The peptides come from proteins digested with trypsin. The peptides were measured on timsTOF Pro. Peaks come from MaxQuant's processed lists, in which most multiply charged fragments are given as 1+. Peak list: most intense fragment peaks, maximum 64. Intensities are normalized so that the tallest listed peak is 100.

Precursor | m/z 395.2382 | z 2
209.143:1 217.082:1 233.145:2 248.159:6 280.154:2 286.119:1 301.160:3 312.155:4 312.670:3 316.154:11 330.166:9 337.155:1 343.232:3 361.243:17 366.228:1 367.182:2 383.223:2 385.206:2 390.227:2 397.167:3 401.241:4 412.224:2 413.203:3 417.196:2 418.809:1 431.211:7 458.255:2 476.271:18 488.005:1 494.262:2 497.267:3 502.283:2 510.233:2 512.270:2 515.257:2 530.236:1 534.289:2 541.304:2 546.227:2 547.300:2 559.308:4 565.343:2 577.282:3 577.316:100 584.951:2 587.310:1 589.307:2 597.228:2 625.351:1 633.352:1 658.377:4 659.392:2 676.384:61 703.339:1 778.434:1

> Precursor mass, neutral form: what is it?
First m/z − 1.00728, then × 2: 788.462 Da.

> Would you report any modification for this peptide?
No modification to report.

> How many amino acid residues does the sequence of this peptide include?
Peptide length = 7 residues.

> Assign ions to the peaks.
217.082 [TD internal], 248.159 [y2+], 280.154 [y5-H2O++], 312.155 [TDL-H2O internal], 330.166 [TDL internal], 343.232 [y3-H2O+], 361.243 [y3+], 431.211 [TDLT internal], 458.255 [y4-H2O+], 476.271 [y4+], 559.308 [y5-H2O+], 577.316 [y5+], 625.351 [b6-H2O+], 658.377 [y6-H2O+], 676.384 [y6+]

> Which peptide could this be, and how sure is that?
LVTDLTK
P(correct): 99%